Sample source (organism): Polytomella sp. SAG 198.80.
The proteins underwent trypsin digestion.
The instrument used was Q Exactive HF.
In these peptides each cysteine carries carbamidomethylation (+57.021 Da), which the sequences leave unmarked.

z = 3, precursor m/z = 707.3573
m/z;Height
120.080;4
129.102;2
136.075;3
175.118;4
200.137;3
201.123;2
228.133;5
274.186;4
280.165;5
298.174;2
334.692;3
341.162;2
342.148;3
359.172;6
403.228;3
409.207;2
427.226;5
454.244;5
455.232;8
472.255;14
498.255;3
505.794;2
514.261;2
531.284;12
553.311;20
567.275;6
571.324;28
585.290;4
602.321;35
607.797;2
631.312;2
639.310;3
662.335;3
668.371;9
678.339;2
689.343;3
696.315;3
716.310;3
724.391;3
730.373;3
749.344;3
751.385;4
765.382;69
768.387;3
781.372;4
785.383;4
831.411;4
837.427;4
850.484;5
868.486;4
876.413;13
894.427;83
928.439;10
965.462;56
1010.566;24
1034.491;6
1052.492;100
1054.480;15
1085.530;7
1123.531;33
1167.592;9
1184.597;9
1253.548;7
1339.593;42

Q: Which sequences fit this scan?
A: QVMIVPISEASAEYAQEVR
Confidence in the match: confident, 99%
Other contenders: none

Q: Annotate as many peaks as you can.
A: imm(Y) (136.075); y1 (175.118); a2 (200.137); internal IS (201.123); b2 (228.133); y2 (274.186); internal PIS-H2O (280.165); internal PIS (298.174); b3-H2O (341.162); b3-NH3 (342.148); b3 (359.172); y3 (403.228); b4-H2O (454.244); b4-NH3 (455.232); b4 (472.255); internal PISEA (498.255); y4-NH3 (514.261); y4 (531.284); b5-H2O (553.311); b5 (571.324); y5-NH3 (585.290); y5 (602.321); b6 (668.371); y6 (765.382); b8-H2O (850.484); b8 (868.486); y7-H2O (876.413); y7 (894.427); y8 (965.462); y9-H2O (1034.491); y9 (1052.492); y10 (1123.531); y12 (1339.593)

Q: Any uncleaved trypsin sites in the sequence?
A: Zero missed sites.

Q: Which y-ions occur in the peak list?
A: y1, y2, y3, y4, y5, y6, y7, y8, y9, y10 and y12.